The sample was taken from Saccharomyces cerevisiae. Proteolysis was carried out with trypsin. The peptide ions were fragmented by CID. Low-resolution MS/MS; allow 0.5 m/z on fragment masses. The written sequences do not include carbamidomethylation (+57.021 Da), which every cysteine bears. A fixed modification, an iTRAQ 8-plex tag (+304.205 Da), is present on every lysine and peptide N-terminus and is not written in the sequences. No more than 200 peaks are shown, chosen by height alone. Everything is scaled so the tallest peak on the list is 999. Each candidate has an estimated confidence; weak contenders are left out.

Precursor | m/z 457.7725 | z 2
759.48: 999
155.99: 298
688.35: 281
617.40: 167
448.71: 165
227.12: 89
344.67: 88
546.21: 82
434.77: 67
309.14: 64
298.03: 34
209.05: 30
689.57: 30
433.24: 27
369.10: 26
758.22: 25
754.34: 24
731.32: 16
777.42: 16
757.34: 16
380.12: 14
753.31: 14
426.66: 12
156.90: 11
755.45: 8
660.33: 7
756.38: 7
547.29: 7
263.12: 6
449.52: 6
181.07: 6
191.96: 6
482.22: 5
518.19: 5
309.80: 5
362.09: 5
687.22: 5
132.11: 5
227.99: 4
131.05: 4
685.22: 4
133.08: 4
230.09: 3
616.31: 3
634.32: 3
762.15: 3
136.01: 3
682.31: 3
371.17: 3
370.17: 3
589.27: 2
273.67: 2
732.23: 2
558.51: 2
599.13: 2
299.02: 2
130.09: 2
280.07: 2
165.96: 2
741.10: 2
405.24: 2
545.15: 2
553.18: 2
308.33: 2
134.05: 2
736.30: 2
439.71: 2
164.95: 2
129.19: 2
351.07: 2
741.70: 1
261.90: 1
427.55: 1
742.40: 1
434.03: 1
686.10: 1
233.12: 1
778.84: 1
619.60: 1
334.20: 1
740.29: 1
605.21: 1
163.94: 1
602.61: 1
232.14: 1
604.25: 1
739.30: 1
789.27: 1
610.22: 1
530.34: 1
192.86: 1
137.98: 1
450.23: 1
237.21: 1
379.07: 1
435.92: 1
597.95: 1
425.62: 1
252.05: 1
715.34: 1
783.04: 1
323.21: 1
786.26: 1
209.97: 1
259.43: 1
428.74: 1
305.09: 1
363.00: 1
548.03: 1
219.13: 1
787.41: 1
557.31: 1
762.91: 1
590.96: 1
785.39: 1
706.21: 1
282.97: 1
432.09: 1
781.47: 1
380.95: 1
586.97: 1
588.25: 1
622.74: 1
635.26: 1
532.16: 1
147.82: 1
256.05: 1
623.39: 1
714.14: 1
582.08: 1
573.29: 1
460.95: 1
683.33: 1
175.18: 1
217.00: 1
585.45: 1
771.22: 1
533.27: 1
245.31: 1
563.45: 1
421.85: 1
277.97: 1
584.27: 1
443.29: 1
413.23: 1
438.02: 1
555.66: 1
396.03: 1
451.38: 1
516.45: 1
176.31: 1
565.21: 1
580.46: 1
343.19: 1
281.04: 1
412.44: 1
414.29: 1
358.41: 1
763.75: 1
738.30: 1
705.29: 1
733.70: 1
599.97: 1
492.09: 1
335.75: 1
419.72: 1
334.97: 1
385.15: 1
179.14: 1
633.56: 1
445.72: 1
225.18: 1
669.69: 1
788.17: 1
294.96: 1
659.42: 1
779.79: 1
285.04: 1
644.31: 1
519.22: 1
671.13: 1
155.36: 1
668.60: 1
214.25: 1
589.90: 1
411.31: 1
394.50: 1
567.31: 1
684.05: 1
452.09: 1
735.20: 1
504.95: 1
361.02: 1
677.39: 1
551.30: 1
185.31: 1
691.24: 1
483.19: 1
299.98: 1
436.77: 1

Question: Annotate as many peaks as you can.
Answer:
155.99  y1 +H
227.12  y2 +A
298.03  y3 +A
369.10  y4 +A
433.24  b2 +GA
546.21  b3 +I
617.40  b4 +A
688.35  b5 +A
759.48  b6 +A
209.05  y2-H2O
448.71  precursor-H2O++
370.17  y4 M+1
547.29  b3 M+1

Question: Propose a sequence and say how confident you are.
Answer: GAIAAAH
Confidence in the match: 99%
Other candidates: -

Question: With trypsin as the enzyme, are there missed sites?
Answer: None were missed.